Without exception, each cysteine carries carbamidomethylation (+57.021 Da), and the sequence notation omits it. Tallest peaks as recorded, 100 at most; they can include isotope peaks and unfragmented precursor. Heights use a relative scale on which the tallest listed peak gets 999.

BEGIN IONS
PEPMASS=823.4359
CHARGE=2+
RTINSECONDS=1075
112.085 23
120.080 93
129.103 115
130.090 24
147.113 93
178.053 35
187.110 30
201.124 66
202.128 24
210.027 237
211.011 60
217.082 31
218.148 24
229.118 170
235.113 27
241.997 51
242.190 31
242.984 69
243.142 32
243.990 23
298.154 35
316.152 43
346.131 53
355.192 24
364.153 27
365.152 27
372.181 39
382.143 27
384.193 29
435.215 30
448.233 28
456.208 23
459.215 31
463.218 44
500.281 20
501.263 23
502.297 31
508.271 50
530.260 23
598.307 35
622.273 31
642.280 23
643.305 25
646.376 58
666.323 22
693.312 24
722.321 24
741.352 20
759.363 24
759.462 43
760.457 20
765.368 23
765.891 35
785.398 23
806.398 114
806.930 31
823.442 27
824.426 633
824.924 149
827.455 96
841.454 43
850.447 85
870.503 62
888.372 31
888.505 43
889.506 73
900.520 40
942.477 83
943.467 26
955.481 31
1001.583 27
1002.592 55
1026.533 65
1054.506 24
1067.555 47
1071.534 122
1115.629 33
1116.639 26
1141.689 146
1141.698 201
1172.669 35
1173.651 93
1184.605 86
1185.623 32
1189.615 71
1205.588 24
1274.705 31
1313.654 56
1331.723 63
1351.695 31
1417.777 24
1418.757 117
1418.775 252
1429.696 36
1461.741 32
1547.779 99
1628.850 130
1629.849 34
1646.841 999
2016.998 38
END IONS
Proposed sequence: VESGTGNIEIEELKK
Certainty: good, 90%
Modified residues: none
Monoisotopic mass: 1644.8570 Da
Mass error: +0.1 ppm
Neutral mass: 1644.857 Da
Residues whose order the peaks leave open: V1-E2, G4-T5, E11-K14
Annotated peaks:
* 147.113 = y1
* 646.376 = y5
* 759.462 = y6
* 888.505 = y7
* 1001.583 = y8
* 1115.629 = y9
* 1172.669 = y10
* 1417.777 = y13
* 229.118 = b2
* 316.152 = b3
* 129.103 = y1-H2O
* 870.503 = y7-H2O
* 456.208 = b5-H2O
* 741.352 = b8-NH3
* 201.124 = a2
* 202.128 = a2 M+1
* 1116.639 = y9 M+1

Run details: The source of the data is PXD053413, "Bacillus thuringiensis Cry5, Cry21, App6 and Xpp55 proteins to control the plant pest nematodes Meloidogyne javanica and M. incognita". This sample is of Bacillus thuringiensis origin. Protein (10 µg) reduced with DTT, alkylated with iodoacetamide, trypsin digested; nanoLC on C18 (7–40% acetonitrile, 20 min) with data-dependent acquisition on a TripleTOF 6600plus. The protein sample was treated with trypsin for digestion. The mass spectrometer used for acquisition was TripleTOF 6600.